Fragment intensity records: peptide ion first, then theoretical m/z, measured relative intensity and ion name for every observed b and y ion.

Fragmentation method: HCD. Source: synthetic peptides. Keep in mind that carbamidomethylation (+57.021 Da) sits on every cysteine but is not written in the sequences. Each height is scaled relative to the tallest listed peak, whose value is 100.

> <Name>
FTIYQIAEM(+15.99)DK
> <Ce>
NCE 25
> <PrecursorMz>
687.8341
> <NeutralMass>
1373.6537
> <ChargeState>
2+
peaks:
147.113 | 4 "y1"; 249.123 | 48 "b2"; 262.140 | 6 "y2"; 362.207 | 15 "b3"; 409.175 | 13 "y3"
425.702 | 3 "y7(2+)"; 507.234 | 11 "y8(2+)"; 525.271 | 10 "b4"; 538.218 | 24 "y4"; 563.776 | 17 "y9(2+)"
609.255 | 66 "y5"; 614.300 | 5 "y10(2+)"; 653.329 | 11 "b5"; 722.339 | 60 "y6"; 766.413 | 9 "b6"
837.451 | 3 "b7"; 850.398 | 56 "y7"; 966.493 | 1 "b8"; 1013.461 | 100 "y8"; 1126.545 | 41 "y9"
1227.593 | 6 "y10"

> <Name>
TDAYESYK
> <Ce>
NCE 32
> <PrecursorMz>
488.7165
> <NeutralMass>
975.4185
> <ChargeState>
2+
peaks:
147.113 | 57 "y1"; 217.082 | 100 "b2"; 288.119 | 18 "b3"; 310.176 | 31 "y2"; 380.679 | 9 "y6(2+)"
397.208 | 53 "y3"; 451.182 | 9 "b4"; 526.251 | 34 "y4"; 689.314 | 55 "y5"; 760.351 | 98 "y6"
875.378 | 40 "y7"

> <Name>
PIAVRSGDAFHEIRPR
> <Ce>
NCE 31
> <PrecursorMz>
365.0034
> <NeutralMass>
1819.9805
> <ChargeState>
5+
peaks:
175.119 | 16 "y1"; 211.144 | 9 "b2"; 214.640 | 1 "y3(2+)"; 269.824 | 20 "y6(3+)"; 271.182 | 53 "y4(2+)"
272.172 | 24 "y2"; 282.181 | 3 "b3"; 318.847 | 3 "y7(3+)"; 335.703 | 26 "y5(2+)"; 342.526 | 3 "y8(3+)"
398.719 | 13 "b8(2+)"; 404.233 | 81 "y6(2+)"; 428.273 | 4 "y3"; 434.238 | 2 "b9(2+)"; 477.767 | 23 "y7(2+)"
480.920 | 8 "y12(3+)"; 513.286 | 31 "y8(2+)"; 513.943 | 37 "y13(3+)"; 537.622 | 100 "y14(3+)"; 541.357 | 13 "y4"
570.799 | 3 "y9(2+)"; 599.310 | 5 "y10(2+)"; 642.826 | 13 "y11(2+)"; 670.399 | 10 "y5"; 770.411 | 4 "y13(2+)"
796.431 | 11 "b8"; 807.458 | 2 "y6"; 867.468 | 4 "b9"

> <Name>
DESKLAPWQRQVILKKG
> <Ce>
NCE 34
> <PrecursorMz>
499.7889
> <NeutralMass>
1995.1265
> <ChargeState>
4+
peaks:
204.134 | 100 "y2"; 223.160 | 4 "y4(2+)"; 245.077 | 41 "b2"; 279.702 | 4 "y5(2+)"; 322.666 | 4 "b6(2+)"
332.109 | 5 "b3"; 332.229 | 37 "y3"; 371.193 | 4 "b7(2+)"; 445.313 | 42 "y4"; 447.230 | 3 "b11(3+)"
451.610 | 84 "y11(3+)"; 460.204 | 16 "b4"; 471.316 | 9 "y8(2+)"; 475.289 | 4 "y12(3+)"; 535.346 | 39 "y9(2+)"
555.682 | 5 "y14(3+)"; 558.397 | 18 "y5"; 573.288 | 31 "b5"; 584.693 | 12 "y15(3+)"; 598.340 | 4 "b15(3+)"
606.312 | 6 "b10(2+)"; 628.385 | 47 "y10(2+)"; 644.325 | 51 "b6"; 670.341 | 25 "b11(2+)"; 676.912 | 89 "y11(2+)"
712.430 | 27 "y12(2+)"; 719.875 | 11 "b12(2+)"; 741.378 | 7 "b7"; 768.972 | 28 "y13(2+)"

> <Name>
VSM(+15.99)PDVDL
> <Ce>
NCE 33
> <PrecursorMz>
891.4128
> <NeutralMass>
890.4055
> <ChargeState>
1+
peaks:
187.108 | 4 "b2"; 247.129 | 14 "y2"; 334.143 | 17 "b3"; 346.197 | 9 "y3"; 431.196 | 9 "b4"
461.224 | 3 "y4"; 546.223 | 13 "b5"; 558.277 | 100 "y5"; 645.291 | 6 "b6"; 705.312 | 7 "y6"

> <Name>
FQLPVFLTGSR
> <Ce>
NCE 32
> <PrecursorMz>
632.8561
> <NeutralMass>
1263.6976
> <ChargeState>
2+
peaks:
175.119 | 3 "y1"; 276.134 | 74 "b2"; 319.172 | 2 "y3"; 389.218 | 8 "b3"; 390.224 | 1 "y7(2+)"
420.220 | 5 "y4"; 438.751 | 10 "y8(2+)"; 495.293 | 3 "y9(2+)"; 533.304 | 4 "y5"; 680.373 | 13 "y6"
779.441 | 6 "y7"; 876.494 | 100 "y8"; 989.578 | 28 "y9"

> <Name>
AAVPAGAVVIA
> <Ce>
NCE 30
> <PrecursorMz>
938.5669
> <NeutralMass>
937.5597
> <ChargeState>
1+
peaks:
143.081 | 2 "b2"; 203.139 | 4 "y2"; 242.150 | 9 "b3"; 339.203 | 5 "b4"; 410.240 | 5 "b5"
467.261 | 22 "b6"; 538.298 | 100 "b7"; 637.367 | 92 "b8"; 697.424 | 22 "y8"; 736.435 | 32 "b9"
796.493 | 3 "y9"

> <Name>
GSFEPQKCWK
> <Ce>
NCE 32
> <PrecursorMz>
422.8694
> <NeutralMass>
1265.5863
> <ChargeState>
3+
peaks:
145.061 | 17 "b2"; 147.113 | 16 "y1"; 333.192 | 10 "y2"; 375.192 | 1 "y5(2+)"; 423.718 | 100 "y6(2+)"
488.239 | 3 "y7(2+)"; 493.223 | 26 "y3"; 561.774 | 6 "y8(2+)"; 605.290 | 2 "y9(2+)"; 621.318 | 23 "y4"
749.376 | 11 "y5"; 846.429 | 42 "y6"

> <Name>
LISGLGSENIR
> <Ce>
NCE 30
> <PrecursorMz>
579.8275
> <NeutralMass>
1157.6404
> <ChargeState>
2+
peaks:
175.119 | 2 "y1"; 227.175 | 19 "b2"; 314.207 | 4 "b3"; 371.229 | 7 "b4"; 394.717 | 2 "y7(2+)"
402.246 | 3 "y3"; 466.743 | 2 "y9(2+)"; 531.289 | 2 "y4"; 618.321 | 7 "y5"; 675.342 | 41 "y6"
788.426 | 6 "y7"; 845.448 | 16 "y8"; 932.480 | 100 "y9"; 1045.564 | 3 "y10"